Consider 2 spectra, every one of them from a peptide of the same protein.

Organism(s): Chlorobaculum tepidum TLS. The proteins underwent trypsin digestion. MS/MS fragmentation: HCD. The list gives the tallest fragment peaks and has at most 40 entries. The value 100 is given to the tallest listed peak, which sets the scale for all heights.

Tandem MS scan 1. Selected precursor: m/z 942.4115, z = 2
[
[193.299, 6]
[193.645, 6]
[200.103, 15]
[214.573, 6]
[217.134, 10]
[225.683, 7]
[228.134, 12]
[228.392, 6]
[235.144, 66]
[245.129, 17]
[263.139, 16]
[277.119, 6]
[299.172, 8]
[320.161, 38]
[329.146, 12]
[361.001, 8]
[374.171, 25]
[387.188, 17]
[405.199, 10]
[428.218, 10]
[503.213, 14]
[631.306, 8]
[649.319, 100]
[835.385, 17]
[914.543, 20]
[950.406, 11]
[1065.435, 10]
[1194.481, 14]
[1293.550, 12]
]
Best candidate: YVGAAEVEDDGEPFEEK - very high
Ions assigned:
m/z 200.103: internal GAA
m/z 228.134: internal VGA
m/z 235.144: a(2)
m/z 245.129: b(2)-H2O
m/z 263.139: b(2)
m/z 277.119: internal FE
m/z 299.172: internal VGAA
m/z 320.161: b(3)
m/z 329.146: internal GAAE
m/z 374.171: internal EPF
m/z 387.188: y(3)-H2O
m/z 405.199: y(3)
m/z 503.213: internal EPFE
m/z 631.306: y(5)-H2O
m/z 649.319: y(5)
m/z 835.385: y(7)
m/z 950.406: y(8)
m/z 1065.435: y(9)
m/z 1194.481: y(10)
m/z 1293.550: y(11)

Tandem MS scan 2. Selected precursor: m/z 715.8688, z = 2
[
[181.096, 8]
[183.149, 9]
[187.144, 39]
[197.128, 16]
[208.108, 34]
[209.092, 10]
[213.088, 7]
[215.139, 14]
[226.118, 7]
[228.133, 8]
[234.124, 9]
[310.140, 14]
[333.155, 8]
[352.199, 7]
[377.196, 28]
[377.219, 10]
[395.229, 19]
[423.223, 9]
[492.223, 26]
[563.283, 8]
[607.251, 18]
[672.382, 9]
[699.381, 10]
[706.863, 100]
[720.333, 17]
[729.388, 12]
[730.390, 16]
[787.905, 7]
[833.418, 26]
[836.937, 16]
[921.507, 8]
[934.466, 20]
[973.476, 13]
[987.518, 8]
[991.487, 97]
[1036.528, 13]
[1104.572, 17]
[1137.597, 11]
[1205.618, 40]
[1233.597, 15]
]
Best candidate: QPTIGTLIDDAMR - very high
Ions assigned:
m/z 187.144: internal TI-CO
m/z 197.128: internal TI-H2O
m/z 208.108: b(2)-H2O
m/z 209.092: b(2)-NH3
m/z 215.139: internal TI
m/z 226.118: b(2)
m/z 310.140: b(3)-NH3
m/z 377.196: y(3)
m/z 423.223: b(4)-NH3
m/z 492.223: y(4)
m/z 607.251: y(5)
m/z 706.863: prec-H2O++
m/z 720.333: y(6)
m/z 833.418: y(7)
m/z 921.507: b(9)-H2O
m/z 934.466: y(8)
m/z 973.476: y(9)-H2O
m/z 991.487: y(9)
m/z 1036.528: b(10)-H2O
m/z 1104.572: y(10)
m/z 1205.618: y(11)

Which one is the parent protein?
site-specific DNA-methyltransferase (adenine-specific) (hsdM-1, Q8KEL3).

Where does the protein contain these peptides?
QPTIGTLIDDAMR (98-110), YVGAAEVEDDGEPFEEK (482-498).

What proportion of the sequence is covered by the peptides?
6% of the sequence (30 out of 531 residues).